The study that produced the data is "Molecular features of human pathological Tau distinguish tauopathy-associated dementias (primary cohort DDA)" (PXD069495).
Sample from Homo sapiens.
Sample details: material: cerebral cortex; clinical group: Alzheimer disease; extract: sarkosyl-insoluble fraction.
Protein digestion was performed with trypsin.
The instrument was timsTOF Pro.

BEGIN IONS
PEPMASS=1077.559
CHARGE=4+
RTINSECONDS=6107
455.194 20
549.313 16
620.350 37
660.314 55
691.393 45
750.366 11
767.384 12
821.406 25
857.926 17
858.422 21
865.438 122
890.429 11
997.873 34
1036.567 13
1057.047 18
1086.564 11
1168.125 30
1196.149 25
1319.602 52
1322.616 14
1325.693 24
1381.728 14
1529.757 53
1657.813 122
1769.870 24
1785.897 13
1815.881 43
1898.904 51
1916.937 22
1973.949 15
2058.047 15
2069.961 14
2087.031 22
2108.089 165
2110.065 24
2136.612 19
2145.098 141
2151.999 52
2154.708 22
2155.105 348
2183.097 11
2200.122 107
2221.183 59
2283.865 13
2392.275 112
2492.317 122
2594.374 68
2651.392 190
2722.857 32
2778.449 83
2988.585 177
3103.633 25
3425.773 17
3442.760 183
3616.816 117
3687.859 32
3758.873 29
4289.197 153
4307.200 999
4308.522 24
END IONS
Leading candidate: GHLQIAAC[Propionamide]PNQDPLQGTTGLIPLLGIDVWEHAYYLQYK, highly likely, 90%
Modifications: propionamide on C8
Calculated monoisotopic mass: 4306.1885 Da
Backbone bonds with an ion: 15 of 37
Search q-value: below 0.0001
Protein: Superoxide dismutase [Mn], mitochondrial (SOD2, P04179)
Protein's organism: Homo sapiens
Observed mass: 4306.207 Da
Stretches of unproven order: G1-I5, P9-Q11, P13-L14, P22-D27, V28-K38
Annotated peaks: 549.313 = b5, 620.350 = b6, 660.314 = b12 2+, 691.393 = b7, 750.366 = y11 2+, 857.926 = b16 2+, 858.422 = b16 2+ M+1, 865.438 = b8, 1196.149 = y20 2+, 1319.602 = b12, 1325.693 = y23 2+, 1529.757 = b14, 1657.813 = b15, 1815.881 = b17, 1898.904 = b18-H2O, 1916.937 = b18, 1973.949 = b19, 2087.031 = b20, 2108.089 = y17, 2183.097 = b21-NH3, 2200.122 = b21, 2221.183 = y18, 2392.275 = b23-H2O, 2492.317 = y21, 2778.449 = y24, 2988.585 = y26, 3103.633 = y27, 3425.773 = y30-NH3, 3442.760 = y30, 3616.816 = y31, 3687.859 = y32, 3758.873 = y33, 4307.200 = precursor